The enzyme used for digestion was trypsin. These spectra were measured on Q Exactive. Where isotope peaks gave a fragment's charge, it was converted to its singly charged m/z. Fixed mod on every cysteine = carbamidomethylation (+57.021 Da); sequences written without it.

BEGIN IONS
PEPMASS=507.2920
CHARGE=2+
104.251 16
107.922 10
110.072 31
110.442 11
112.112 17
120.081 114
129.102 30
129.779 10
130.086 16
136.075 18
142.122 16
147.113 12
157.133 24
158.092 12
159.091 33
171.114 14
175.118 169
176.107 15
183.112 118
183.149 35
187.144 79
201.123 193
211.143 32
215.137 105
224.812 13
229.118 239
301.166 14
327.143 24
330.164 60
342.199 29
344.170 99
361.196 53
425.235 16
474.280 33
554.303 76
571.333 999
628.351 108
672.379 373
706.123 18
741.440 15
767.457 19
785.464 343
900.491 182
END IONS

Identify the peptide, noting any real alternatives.
LDITPIWR, 0.99

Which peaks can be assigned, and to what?
y1 at 175.118; y2 at 361.196; y3 at 474.280; y4 at 571.333; y5 at 672.379; y6 at 785.464; y7 at 900.491; b2 at 229.118; b3 at 342.199; y1-NH3 at 158.092; y2-NH3 at 344.170; y4-NH3 at 554.303; y6-H2O at 767.457; b4-H2O at 425.235; a2 at 201.123; int PI-CO at 183.149; int IT-CO at 187.144; int PI at 211.143; int IT at 215.137; int DIT at 330.164; imm. W at 159.091

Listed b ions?
b2 and b3.

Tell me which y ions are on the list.
y1, y2, y3, y4, y5, y6 and y7.

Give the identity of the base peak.
m/z 571.333 is assigned as y4, that is, the last 4 residues (PIWR), charge 1+.